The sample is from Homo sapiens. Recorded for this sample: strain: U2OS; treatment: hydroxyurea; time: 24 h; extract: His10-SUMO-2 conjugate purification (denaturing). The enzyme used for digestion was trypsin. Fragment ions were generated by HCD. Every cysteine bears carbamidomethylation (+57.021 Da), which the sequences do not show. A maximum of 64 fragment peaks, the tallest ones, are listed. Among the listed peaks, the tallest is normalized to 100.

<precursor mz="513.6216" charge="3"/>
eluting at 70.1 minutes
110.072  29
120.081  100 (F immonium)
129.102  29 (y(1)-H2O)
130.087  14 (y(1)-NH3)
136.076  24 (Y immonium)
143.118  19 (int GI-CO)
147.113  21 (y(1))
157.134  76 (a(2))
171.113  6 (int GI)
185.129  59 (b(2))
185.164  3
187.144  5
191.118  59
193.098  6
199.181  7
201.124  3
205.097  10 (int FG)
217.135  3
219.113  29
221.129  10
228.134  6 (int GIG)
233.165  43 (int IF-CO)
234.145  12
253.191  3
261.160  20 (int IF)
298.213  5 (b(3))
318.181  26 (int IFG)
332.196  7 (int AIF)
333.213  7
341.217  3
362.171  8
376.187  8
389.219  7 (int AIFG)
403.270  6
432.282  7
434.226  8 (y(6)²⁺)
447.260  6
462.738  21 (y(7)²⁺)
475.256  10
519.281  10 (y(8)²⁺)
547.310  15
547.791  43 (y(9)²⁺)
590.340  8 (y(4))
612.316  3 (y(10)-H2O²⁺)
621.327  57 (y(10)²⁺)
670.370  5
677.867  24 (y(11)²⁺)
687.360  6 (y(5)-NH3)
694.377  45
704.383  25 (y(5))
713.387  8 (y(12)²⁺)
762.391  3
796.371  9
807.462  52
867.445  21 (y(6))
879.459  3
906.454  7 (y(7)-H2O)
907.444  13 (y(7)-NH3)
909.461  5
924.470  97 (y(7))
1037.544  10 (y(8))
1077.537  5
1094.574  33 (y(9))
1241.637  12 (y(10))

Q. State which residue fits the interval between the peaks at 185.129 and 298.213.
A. The observed gap, 113.084, agrees with the residue mass of leucine or isoleucine (L/I), 113.084.

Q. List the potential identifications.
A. LAIFGIGYNTRWK
Estimated probability: 99%